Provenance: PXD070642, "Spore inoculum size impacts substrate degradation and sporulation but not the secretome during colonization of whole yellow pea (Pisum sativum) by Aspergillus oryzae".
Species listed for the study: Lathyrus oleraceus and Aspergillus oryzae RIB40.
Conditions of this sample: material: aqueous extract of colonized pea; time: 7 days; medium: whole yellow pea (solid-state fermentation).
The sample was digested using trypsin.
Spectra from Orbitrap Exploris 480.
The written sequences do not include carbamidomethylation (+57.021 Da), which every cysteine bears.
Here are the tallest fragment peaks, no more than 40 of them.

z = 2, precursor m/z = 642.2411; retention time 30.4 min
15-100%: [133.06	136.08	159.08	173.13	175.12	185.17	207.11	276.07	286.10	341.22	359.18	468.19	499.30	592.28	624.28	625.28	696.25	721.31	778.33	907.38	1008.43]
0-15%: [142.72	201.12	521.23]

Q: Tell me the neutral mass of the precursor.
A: A neutral mass of 1282.468 Da follows from (m/z − 1.00728) × 2.

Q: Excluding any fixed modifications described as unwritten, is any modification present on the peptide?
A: No.

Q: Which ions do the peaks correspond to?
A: y1+ 175.12, b2+ 276.07, y3+ 521.23, y4+ 592.28, y5+ 721.31, y6+ 778.33, y7+ 907.38, y8+ 1008.43

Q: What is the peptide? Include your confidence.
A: DCTEGEACWR (firm)

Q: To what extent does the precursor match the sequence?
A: A theoretical m/z of 642.2426 puts the error at -2.4 ppm.